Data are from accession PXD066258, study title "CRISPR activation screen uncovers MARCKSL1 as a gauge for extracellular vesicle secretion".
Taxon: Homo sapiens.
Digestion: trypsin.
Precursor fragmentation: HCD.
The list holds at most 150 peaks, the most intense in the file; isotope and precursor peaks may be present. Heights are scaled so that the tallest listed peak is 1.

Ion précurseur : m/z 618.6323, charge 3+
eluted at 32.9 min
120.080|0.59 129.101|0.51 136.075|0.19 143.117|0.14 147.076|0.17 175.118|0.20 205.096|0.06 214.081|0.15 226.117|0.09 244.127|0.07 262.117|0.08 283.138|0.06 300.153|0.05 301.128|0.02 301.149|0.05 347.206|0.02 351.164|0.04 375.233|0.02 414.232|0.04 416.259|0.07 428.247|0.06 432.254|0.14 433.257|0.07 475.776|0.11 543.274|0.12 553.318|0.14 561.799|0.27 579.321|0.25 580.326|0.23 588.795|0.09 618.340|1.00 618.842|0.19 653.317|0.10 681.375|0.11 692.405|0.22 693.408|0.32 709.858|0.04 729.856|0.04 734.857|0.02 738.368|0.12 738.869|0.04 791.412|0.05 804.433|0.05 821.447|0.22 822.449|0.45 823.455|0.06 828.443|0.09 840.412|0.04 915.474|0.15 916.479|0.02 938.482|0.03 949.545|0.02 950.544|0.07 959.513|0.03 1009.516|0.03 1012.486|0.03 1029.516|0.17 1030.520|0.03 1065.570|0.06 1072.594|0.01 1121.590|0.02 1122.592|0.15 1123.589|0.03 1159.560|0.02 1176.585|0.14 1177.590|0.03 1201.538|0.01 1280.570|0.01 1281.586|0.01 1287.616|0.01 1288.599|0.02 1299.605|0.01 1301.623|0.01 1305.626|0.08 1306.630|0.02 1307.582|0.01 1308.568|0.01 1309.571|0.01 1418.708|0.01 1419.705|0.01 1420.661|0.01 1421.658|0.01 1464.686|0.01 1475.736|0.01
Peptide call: SSGFGLEFNSFQHQLR
Estimated probability: 0.99
Mass error: -5.7 ppm
Intensity explained: 34%
Cleavages seen: 12 of 15
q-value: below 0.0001
Protein: Activating signal cointegrator 1 (TRIP4, Q15650)
Location: 406-421
Organism: Homo sapiens
Order not shown by the fragments: G3-F4, Q14-L15
Ion assignments: 120.080 [imm. F]; 175.118 [y1]; 147.076 [a2]; 1029.516 [y8]; 214.081 [b3-H2O]; 915.474 [y7]; 553.318 [y4]; 1176.585 [y9]; 738.368 [y12^2]; 681.375 [y5]; 653.317 [y10^2]; 588.795 [y9^2]; 828.443 [y6]; 262.117 [int GFG]; 1305.626 [y10]; 416.259 [y3]; 300.153 [int GLE]; 709.858 [y11^2]; 738.869 [y12^2 13C]; 729.856 [y12-NH3^2]; 840.412 [y14^2]; 1030.520 [y8 13C]; 1177.590 [y9 13C]; 1012.486 [y8-NH3]; 1159.560 [y9-NH3]; 916.479 [y7 13C]; 1288.599 [y10-NH3]; 1306.630 [y10 13C]; 1287.616 [y10-H2O]; 1475.736 [y12]; 1418.708 [y11]; 1419.705 [y11 13C]